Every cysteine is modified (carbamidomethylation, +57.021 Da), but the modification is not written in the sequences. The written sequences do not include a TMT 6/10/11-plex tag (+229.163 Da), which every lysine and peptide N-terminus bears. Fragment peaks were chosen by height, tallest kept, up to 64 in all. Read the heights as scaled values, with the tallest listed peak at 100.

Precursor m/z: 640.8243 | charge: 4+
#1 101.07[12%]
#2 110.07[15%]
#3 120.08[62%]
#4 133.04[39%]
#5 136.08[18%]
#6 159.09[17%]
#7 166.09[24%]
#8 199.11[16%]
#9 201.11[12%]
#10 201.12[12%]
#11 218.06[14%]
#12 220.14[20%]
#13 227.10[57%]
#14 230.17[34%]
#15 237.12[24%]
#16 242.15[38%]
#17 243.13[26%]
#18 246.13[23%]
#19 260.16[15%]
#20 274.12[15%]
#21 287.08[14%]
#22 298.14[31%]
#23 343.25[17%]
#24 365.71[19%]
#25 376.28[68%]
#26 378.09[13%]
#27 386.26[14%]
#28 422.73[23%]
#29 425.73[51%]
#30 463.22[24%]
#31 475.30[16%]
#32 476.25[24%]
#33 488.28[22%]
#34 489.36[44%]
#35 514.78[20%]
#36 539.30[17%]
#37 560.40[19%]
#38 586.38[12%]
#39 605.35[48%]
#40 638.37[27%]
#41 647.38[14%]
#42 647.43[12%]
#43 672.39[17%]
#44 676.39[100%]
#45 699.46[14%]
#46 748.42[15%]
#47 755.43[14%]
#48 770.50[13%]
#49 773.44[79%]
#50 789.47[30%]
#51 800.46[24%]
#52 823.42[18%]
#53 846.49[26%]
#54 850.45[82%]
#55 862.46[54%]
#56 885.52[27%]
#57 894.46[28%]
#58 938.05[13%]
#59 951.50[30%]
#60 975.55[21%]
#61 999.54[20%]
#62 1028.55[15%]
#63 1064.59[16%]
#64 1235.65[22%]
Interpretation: VFEALGCGCCLLTPDVGHGLR
Confidence in the match: strong
Mods: only the fixed ones
Formula: C107[13C]4H179N30[15N]O32S3
Theoretical neutral mass: 2559.2599 Da
Intensity explained: 38%
Backbone bonds with an ion: 9 of 20
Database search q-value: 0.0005
Protein's organism: Oceanidesulfovibrio marinus
Residues whose order the peaks leave open: V1-E3, C7-L11, P14-D15, G17-R21
Peak annotations:
539.30	y5+
638.37	y6+
850.45	y8+
425.73	y8++
951.50	y9+
476.25	y9++
1064.59	y10+
605.35	b3+
676.39	b4+
789.47	b5+
846.49	b6+
242.15	internal-ALG
378.09	internal-CGC
110.07	immonium H
120.08	immonium F
133.04	immonium C(cam)
230.17	tag ion

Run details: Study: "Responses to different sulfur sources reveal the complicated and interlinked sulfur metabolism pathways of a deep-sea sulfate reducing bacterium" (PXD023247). This one is from Oceanidesulfovibrio marinus. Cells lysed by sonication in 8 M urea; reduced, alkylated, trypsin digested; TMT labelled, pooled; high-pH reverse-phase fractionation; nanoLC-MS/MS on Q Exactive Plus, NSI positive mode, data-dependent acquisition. Recorded for this sample: run type: fraction series; strain: CS1; material: cells. Digest: trypsin. Peptides were fragmented with HCD and the spectra were recorded on Q Exactive Plus.